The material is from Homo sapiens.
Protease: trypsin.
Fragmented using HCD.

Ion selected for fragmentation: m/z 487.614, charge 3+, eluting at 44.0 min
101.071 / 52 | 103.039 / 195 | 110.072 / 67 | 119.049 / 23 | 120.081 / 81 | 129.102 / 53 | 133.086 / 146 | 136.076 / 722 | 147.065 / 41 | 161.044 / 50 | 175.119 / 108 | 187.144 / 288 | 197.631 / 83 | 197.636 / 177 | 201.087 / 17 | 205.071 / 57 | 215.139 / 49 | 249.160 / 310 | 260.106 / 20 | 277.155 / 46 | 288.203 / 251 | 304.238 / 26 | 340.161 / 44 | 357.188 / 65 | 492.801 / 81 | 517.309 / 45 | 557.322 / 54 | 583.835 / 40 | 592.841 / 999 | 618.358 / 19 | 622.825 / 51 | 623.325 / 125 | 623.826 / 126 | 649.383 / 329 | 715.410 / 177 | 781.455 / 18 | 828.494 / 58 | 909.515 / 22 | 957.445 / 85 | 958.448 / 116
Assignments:
101.071  immonium Q
136.076  immonium Y
175.119  y1
187.144  int. TL-CO
201.087  int. AE
215.139  int. TL
249.160  a2
277.155  b2
357.188  int. AER
492.801  y8^2
517.309  y4
557.322  y9^2
583.835  y10-H2O^2
592.841  y10^2
618.358  y5
649.383  y11^2
715.410  y6
828.494  y7
Candidate: YLAERIPTLQTR 0.99
Modifications: none | Molecular formula: C65H109N19O19 | Calculated monoisotopic mass: 1459.8147 Da | Source protein: Troponin I, slow skeletal muscle (TNNI1, P19237) | Position in protein: 44-55 | Residues the ladder does not order: L9-T11